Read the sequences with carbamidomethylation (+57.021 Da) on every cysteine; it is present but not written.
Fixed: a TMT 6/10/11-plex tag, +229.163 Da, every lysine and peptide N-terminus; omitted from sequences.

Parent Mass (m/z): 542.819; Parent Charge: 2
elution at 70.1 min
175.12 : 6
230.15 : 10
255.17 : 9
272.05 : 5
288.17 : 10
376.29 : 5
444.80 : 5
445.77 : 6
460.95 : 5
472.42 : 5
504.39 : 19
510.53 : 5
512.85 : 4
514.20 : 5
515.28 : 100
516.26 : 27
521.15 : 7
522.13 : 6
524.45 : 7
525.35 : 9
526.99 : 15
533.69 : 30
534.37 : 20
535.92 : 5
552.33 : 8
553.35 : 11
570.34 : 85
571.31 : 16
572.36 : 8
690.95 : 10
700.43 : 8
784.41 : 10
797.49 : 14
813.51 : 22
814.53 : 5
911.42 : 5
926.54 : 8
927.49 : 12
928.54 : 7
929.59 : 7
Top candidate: AVDQGLPR (high)
Mods: only the fixed ones | Molecular formula: C44[13C]4H82N13[15N]O14 | Monoisotopic mass: 1083.6239 Da | Backbone bonds with an ion: 5 of 7 | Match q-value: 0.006 | Organism: Homo sapiens | Observed mass: 1083.623 Da | Residues the ladder does not order: V2-D3, Q4-G5
Annotation:
m/z 175.12: y(1)
m/z 255.17: y(2)-NH3
m/z 272.05: y(2)
m/z 515.28: b(3)
m/z 516.26: b(3) isotope
m/z 533.69: prec-H2O++
m/z 552.33: y(5)-H2O
m/z 553.35: y(5)-NH3
m/z 570.34: y(5)
m/z 571.31: y(5) isotope
m/z 700.43: b(5)
m/z 784.41: y(7)
m/z 813.51: b(6)
m/z 814.53: b(6) isotope

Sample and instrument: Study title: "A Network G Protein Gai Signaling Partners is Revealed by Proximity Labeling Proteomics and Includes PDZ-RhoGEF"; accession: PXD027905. The material is from Homo sapiens. Proteolysis was carried out with trypsin. Recorded with CID fragmentation (instrument: Orbitrap Fusion). The fragment scans are low resolution (about ±0.5 m/z).